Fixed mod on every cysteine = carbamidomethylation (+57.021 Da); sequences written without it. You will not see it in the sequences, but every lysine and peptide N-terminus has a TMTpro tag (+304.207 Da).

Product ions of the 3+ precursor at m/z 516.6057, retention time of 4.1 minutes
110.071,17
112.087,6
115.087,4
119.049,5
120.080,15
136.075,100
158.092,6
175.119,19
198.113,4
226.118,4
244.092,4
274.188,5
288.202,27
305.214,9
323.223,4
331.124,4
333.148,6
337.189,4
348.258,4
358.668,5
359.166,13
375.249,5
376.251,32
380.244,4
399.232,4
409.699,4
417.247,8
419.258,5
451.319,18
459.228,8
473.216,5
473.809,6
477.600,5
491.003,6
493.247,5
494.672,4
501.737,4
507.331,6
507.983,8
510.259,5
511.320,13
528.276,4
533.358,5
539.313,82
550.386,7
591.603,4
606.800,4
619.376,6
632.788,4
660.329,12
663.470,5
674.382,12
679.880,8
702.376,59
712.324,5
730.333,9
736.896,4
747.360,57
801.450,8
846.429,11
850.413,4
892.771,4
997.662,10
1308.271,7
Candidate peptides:
1. AYYVSNEELR (99%)
Chemical formula: C63[13C]7H107N15[15N]2O22
Precursor mass error: +0.0 ppm
Bonds covered: 8 of 9
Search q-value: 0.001
Annotation:
imm. R-NH3 112.087
imm. Y 136.075
y1-NH3 158.092
y1 175.119
internal NE 244.092
y2 288.202
tag ion 305.214
internal SNE 331.124
a1 348.258
b1 376.251
y3-H2O 399.232
y3 417.247
a2 511.320
y4-H2O 528.276
b2 539.313
y5 660.329
a3 674.382
b3 702.376
y6-NH3 730.333
y6 747.360
b4 801.450
y7 846.429

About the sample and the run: The sample material stems from Homo sapiens. Sample details: run type: fraction series; material: spinal cord tissue; extract: high-pH reversed-phase peptide fraction; fraction: 57. The proteins had been digested by trypsin. Peptides were fragmented with HCD and the spectra were recorded on Orbitrap Astral.